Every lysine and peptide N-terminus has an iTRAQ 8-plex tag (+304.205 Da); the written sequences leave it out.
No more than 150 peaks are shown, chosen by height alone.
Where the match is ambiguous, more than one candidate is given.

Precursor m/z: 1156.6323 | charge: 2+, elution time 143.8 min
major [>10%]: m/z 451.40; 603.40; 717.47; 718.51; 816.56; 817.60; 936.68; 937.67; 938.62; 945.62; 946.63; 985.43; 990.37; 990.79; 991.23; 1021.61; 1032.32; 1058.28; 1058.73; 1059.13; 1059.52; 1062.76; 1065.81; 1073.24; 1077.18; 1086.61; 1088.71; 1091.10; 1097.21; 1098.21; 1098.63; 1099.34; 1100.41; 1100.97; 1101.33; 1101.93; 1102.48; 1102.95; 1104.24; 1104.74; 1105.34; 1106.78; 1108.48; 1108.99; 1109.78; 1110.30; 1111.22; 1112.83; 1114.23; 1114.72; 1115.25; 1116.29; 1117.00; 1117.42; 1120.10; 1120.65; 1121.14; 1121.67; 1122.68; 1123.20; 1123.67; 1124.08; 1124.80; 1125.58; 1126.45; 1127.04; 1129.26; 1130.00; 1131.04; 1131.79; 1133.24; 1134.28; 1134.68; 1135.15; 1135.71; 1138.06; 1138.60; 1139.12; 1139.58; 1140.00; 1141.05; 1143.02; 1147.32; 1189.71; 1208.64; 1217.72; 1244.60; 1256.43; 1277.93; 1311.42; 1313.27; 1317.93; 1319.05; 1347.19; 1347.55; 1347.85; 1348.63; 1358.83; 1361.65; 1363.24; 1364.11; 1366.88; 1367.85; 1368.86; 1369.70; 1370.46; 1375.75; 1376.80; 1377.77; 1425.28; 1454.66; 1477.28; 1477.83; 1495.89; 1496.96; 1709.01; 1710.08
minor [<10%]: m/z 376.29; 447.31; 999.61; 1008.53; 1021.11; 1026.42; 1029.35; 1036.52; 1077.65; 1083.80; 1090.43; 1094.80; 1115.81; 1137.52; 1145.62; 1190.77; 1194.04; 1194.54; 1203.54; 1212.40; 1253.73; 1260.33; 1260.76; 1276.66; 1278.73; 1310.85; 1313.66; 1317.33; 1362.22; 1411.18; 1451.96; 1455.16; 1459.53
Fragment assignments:
376.29: b1
447.31: b2
451.40: y1
603.40: b4
717.47: b5
816.56: b6
817.60: b6 M+1
936.68: y6
937.67: y6 M+1
945.62: b7
946.63: b7 M+1
1104.74: y7-H2O
1122.68: y7
1147.32: precursor-H2O 2+
1189.71: b9
1190.77: b9 M+1
1366.88: y9
1367.85: y9 M+1
1375.75: b10
1376.80: b10 M+1
1495.89: y10
1496.96: y10 M+1
1709.01: y12
1710.08: y12 M+1
Matches: {"AAGVNVEPFWPGLFAK isolated at M+1": 0.65, "none of these": 0.35}

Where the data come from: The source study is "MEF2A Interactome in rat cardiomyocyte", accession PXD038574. The sample material stems from Rattus norvegicus. The sample: strain: Sprague Dawley; material: primary neonatal cardiomyocytes; treatment: anti-Flag immunoprecipitation; medium: DMEM/F12 with 10% fetal bovine serum; mixed conditions: 3 Flag-MEF2A transfected and 3 non-transfected control IPs. Proteolysis: trypsin. The peptide ions were fragmented by CID; the mass spectrometer was Orbitrap Fusion. Low-resolution MS/MS; allow 0.5 m/z on fragment masses.